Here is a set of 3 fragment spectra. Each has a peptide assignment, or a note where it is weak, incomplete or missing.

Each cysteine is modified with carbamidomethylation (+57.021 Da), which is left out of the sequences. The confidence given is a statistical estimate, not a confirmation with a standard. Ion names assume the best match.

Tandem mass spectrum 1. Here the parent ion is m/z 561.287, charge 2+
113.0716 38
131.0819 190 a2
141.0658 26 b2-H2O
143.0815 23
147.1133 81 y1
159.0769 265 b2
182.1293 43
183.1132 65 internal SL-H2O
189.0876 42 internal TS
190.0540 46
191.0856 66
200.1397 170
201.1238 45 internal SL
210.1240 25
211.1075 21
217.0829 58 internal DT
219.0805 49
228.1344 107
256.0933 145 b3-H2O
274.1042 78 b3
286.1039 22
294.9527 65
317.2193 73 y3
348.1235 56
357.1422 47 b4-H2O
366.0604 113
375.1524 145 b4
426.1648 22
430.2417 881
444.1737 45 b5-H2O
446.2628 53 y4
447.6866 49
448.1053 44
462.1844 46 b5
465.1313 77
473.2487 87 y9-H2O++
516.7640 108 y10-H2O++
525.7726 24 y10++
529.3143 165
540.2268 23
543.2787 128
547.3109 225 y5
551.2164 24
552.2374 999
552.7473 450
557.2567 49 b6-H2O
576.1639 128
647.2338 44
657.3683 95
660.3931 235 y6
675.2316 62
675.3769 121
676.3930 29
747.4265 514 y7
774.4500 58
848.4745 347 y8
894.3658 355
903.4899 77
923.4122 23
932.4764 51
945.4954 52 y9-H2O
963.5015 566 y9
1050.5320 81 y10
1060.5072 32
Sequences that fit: {"ASDTSLTQ[Deamidated]GLK": 0.99}
Intensity explained: 44%; Bonds covered: 9 of 10

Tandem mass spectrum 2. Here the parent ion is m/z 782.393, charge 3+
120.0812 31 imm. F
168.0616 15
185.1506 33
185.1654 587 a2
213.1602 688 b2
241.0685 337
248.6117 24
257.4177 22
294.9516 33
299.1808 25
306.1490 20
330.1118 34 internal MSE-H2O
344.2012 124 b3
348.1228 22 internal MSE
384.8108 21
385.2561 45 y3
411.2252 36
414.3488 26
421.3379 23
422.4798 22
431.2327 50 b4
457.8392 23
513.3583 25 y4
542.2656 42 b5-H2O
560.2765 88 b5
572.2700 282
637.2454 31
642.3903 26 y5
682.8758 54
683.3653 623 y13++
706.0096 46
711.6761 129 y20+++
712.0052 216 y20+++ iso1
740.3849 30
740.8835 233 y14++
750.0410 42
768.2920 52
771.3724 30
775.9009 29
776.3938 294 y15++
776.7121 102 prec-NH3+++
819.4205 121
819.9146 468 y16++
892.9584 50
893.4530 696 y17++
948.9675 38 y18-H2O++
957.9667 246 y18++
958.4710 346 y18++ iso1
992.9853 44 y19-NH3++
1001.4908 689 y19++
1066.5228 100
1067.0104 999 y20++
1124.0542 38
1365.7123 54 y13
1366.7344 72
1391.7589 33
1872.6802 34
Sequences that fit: {"VIMSEFSADPAGQGQGQQ[Deamidated]KPLR": 0.75, "VIMSEFSADPAGQGQGQ[Deamidated]QKPLR": 0.05, "VIMSEFSADPAGQGQ[Deamidated]GQQKPLR": 0.05, "VIMSEFSADPAGQ[Deamidated]GQGQQKPLR": 0.05}

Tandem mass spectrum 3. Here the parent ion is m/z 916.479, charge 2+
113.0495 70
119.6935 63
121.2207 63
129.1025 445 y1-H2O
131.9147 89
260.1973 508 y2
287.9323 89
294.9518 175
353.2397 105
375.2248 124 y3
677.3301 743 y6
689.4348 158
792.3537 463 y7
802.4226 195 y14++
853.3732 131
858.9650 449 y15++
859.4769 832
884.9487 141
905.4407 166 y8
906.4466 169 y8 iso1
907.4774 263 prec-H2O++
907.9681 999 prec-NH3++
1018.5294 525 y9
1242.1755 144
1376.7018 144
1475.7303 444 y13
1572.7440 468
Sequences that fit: {"DLKTENLLLDGNMDIK": 0.99}
Intensity explained: 67%; Bonds covered: 9 of 15

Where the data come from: The sample material stems from Homo sapiens. Protease: trypsin. Which fragmentation method? HCD.